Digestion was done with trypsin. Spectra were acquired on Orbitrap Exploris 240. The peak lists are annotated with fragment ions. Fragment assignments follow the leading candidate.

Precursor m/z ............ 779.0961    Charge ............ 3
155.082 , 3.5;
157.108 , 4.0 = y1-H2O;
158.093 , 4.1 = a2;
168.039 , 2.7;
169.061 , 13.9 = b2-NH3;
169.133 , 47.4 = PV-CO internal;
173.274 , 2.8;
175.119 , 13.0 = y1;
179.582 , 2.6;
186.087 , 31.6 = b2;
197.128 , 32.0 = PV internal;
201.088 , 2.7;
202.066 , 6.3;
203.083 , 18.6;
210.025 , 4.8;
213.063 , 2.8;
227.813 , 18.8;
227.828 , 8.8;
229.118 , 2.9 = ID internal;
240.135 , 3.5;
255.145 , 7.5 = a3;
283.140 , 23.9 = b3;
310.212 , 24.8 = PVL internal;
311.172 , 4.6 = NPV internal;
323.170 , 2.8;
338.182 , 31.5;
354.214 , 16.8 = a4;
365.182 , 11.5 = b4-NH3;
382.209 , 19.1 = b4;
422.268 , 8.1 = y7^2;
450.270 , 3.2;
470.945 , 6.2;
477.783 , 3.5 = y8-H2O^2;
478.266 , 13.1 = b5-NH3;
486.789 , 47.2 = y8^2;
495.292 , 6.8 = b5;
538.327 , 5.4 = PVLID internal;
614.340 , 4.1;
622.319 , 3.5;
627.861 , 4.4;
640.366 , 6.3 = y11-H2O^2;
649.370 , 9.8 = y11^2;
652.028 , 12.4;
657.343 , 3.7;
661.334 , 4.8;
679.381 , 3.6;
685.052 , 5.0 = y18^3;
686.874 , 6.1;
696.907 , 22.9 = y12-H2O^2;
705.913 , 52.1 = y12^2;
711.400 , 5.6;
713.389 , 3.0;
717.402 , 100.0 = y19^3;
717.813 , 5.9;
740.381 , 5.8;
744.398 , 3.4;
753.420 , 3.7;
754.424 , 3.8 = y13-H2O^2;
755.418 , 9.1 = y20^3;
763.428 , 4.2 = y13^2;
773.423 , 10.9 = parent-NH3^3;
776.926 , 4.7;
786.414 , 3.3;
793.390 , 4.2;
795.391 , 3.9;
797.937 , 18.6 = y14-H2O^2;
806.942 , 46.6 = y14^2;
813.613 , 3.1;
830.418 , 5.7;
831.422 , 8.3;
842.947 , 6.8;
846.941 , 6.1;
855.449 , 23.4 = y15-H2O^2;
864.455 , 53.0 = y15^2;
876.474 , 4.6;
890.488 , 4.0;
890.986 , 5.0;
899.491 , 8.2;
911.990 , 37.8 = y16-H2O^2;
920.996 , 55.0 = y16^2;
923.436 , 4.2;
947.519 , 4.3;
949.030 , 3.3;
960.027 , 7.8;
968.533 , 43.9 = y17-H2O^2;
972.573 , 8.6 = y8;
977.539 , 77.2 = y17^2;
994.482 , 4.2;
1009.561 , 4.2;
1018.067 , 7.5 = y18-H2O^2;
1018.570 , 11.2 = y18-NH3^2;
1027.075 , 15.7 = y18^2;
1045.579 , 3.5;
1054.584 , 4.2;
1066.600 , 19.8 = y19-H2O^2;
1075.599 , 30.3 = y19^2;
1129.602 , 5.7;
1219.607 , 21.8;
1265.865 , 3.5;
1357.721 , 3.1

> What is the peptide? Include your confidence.
#1 ANPVLIDSDLPIDERGRVTVR, probability 99%